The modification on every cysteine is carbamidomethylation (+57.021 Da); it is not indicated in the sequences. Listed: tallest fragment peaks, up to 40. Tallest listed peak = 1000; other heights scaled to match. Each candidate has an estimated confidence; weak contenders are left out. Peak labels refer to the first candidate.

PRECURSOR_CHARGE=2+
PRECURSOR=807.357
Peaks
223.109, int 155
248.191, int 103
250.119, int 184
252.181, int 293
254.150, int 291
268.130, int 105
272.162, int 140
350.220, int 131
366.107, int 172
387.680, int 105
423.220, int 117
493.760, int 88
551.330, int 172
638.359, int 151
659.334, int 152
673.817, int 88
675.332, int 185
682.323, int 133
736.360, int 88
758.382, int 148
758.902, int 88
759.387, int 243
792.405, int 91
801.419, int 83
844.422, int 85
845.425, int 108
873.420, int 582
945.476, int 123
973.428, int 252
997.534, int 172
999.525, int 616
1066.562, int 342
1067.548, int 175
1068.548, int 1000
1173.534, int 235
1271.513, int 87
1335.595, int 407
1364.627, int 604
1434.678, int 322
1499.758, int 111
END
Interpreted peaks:
m/z 675.332: y6
m/z 1271.513: y11
m/z 272.162: b3
m/z 973.428: y9-H3PO4
m/z 1173.534: y11-H3PO4
m/z 254.150: b3-H2O
m/z 758.382: prec-H3PO4 2+
Call: ASLASLDS[Phospho]NPSTNEK (80%); ASLAS[Phospho]LDSNPSTNEK (10%)
Too few site-determining ions to place the modification firmly.
Protein: Dedicator of cytokinesis protein 10 (DOCK10, Q96BY6) | Protein positions: 1288-1302 | Measured neutral mass: 1612.699 Da

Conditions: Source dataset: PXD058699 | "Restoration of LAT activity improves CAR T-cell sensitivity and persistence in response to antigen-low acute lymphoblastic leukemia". The sample material stems from Homo sapiens. Protease for the digest: trypsin. Instrument of acquisition: Q Exactive HF-X. These are deconvoluted peaks, so an ion of higher charge, the precursor included, can appear at its 1+ m/z.